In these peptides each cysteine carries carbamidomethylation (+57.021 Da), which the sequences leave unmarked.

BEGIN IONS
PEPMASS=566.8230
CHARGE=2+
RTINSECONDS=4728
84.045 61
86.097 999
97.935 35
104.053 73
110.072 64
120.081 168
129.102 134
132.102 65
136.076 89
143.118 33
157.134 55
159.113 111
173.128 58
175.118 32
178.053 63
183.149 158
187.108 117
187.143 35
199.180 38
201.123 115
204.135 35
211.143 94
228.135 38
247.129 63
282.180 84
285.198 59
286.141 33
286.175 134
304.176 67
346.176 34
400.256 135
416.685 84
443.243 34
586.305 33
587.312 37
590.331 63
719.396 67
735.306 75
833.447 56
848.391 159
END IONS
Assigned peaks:
- 204.14: y2+ +GK
- 400.26: y4+ +PV
- 833.45: y8+
- 187.11: b2+ +VS
- 129.10: y1-H2O+
- 286.18: y3-NH3+
- 282.18: b3-H2O+
- 159.11: a2+
- 173.13: internal SL-CO
- 201.12: internal SL
- 228.14: internal LN
- 346.18: internal FTP
- 86.10: imm(L/I)
- 120.08: imm(F)
Sequence: VSLNAFTPVGK (very high)
Mods: none
Chemical formula: C52H85N13O15
Calculated mass: 1131.6288 Da
Share of listed intensity explained: 57%
Bonds covered: 4 of 10
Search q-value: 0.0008
Protein: ZP domain-containing protein (NEMVEDRAFT_v1g204836, A7S0C9)
Protein positions: 95-105
Stretches of unproven order: V1-S2, N4-T7, P8-V9, G10-K11

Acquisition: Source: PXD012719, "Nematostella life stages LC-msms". Species sampled: Nematostella vectensis. Protein digestion was performed with trypsin. Peptides were fragmented with HCD and the spectra were recorded on Q Exactive.